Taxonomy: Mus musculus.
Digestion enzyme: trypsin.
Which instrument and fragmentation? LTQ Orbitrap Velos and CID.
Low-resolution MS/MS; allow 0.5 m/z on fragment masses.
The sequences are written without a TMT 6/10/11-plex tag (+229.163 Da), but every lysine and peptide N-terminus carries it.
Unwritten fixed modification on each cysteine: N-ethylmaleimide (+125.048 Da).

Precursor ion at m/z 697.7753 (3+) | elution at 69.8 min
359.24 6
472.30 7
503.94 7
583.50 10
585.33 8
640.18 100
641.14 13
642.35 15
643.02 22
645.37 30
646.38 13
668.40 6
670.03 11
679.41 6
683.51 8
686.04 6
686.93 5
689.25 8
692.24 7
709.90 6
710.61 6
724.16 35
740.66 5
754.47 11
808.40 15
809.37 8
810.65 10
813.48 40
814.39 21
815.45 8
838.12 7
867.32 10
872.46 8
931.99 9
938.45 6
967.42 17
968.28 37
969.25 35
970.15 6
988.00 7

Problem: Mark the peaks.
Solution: y4 = 645.37 | y5 = 808.40 | y6++ = 583.50 | y7++ = 640.18 | y10++ = 810.65 | y11++ = 867.32 | b2 = 472.30 | b3 = 585.33 | b5 = 813.48 | b7++ = 642.35 | b8++ = 724.16 | y4 13C = 646.38 | y5 13C = 809.37 | b5 13C = 814.39

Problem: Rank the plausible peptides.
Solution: ELILDIKYPATK
Estimated confidence: 99%